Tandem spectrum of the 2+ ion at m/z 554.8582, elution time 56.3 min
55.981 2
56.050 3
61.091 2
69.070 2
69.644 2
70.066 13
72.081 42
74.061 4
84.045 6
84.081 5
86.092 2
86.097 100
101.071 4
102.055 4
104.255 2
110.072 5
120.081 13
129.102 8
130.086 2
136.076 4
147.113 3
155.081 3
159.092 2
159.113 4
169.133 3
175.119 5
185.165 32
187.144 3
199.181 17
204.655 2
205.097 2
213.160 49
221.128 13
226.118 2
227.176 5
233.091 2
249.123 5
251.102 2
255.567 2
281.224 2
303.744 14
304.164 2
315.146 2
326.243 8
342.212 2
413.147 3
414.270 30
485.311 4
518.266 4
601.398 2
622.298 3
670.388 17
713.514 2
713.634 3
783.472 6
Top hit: VLIIGQAPGLK
Conf.: 99%
PTMs: none | Calculated monoisotopic mass: 1107.7016 Da | Precursor error: +0.2 ppm | Intensity explained: 73% | Backbone bonds with an ion: 6 of 10 | Taxon: Fructobacillus tropaeoli | Observed mass: 1107.702 Da | Order taken from the database: V1-L2, G5-Q6, P8-L10
Annotation: 70.066 P immonium; 72.081 V immonium; 84.045 Q-NH3 immonium; 84.081 K-NH3 immonium; 86.097 L/I immonium; 101.071 Q immonium; 129.102 y1-H2O; 130.086 y1-NH3; 147.113 y1; 155.081 PG internal; 185.165 a2; 199.181 LI-CO internal; 213.160 b2; 226.118 APG internal; 227.176 LI internal; 326.243 b3; 414.270 y4; 485.311 y5; 670.388 y7; 783.472 y8

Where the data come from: Species of origin: Fructobacillus tropaeoli. Sample details: strain: CRL 2034; material: cell-free extract; medium: MRSf; time: 24 h growth; extract: size-exclusion chromatography selenium peak fraction, trypsin digest. The digest was prepared with trypsin. Fragmentation: HCD; instrument: Q Exactive HF.